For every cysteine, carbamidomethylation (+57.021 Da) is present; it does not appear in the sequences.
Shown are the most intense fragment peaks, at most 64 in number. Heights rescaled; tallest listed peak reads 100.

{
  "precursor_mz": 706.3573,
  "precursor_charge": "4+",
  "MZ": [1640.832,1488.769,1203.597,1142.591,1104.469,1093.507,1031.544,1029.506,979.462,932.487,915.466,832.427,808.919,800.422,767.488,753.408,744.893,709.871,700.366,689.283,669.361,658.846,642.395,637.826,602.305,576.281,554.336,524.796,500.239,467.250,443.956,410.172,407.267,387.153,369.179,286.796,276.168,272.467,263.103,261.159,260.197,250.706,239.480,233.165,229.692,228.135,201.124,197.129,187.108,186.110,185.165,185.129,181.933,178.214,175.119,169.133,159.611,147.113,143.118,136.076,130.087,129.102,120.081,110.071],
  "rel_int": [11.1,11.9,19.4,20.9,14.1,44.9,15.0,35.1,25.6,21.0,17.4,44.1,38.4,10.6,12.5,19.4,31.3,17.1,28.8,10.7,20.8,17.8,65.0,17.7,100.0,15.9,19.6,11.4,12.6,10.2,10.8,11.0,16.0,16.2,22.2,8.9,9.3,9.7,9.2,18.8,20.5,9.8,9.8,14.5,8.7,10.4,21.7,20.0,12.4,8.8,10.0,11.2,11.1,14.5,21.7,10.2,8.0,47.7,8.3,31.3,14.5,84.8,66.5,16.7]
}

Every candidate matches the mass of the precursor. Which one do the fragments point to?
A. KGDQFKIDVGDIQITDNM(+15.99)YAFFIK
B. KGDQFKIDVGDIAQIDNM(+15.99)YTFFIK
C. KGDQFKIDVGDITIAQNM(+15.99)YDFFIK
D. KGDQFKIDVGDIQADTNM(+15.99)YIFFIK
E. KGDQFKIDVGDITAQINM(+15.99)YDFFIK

Best fit: E
Compare the matched b and y ions: 10 for A, 10 for B, 14 for C, 10 for D and 17 for E.

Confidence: very strong, 99%
Fragment matches: 602.305 b11^2; 129.102 y1-H2O; 120.081 immonium F; 147.113 y1; 1093.507 y8; 832.427 y6; 808.919 b15^2; 1029.506 y8-CH4SO; 136.076 immonium Y; 744.893 b14^2; 700.366 b13-H2O^2; 979.462 y7; 932.487 b8; 1142.591 y9-CH4SO; 669.361 y5; 260.197 y2; 554.336 y4; 1203.597 b11; 261.159 int(FI); 658.846 b12^2; 915.466 b8-NH3; 387.153 int(DVGD); 407.267 y3; 576.281 b5; 1031.544 b9; 233.165 int(FI-CO); 130.087 y1-NH3; 1488.769 b14; 410.172 int(DFF); 800.422 b7-NH3; 228.135 int(IN); 276.168 int(FK); 263.103 int(DF)